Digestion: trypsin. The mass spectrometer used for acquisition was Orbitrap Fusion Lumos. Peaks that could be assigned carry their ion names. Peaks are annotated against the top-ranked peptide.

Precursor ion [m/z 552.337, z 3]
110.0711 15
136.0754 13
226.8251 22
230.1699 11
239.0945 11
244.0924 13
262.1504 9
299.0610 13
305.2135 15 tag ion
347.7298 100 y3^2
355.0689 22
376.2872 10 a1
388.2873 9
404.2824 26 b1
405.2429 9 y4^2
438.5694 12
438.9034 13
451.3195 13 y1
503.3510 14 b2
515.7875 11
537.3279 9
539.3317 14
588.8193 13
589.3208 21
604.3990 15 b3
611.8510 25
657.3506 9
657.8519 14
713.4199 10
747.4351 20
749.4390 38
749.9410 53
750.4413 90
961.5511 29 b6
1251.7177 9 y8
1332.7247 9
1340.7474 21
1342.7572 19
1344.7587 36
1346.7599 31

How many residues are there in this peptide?
9 residues long.

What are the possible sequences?
[TMTpro]-VVTLEDSRK[TMTpro]
Est. probability: 99%
Alternative assignments: none